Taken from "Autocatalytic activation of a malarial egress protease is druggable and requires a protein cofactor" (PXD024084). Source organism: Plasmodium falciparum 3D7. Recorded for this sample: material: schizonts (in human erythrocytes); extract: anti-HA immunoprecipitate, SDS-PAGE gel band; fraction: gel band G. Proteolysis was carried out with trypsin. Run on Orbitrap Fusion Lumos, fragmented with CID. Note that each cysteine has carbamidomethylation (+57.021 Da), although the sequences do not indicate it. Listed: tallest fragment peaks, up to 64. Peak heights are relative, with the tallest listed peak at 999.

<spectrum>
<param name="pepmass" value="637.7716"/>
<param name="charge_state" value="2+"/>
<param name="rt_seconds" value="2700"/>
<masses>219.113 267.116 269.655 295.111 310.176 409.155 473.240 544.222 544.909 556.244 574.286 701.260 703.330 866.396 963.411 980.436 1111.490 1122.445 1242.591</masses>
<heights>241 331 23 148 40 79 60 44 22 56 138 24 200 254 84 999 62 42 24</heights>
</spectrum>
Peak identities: y(7) at 980.436, a(2) at 267.116, y(6) at 866.396, y(5) at 703.330, b(2) at 295.111, y(4) at 574.286, y(7)-NH3 at 963.411, b(3) at 409.155, y(3) at 473.240, y(8)++ at 556.244, y(2) at 310.176, b(5) at 701.260
Candidate: YMNYETYYK
Confidence in the match: 99%
PTMs: none; Formula: C60H79N11O18S; Calculated monoisotopic mass: 1273.5325 Da; Source protein: Merozoite surface protein MSA180 (PF3D7_1014100, Q8IJQ4); Location: 289-297; Neutral mass: 1273.529 Da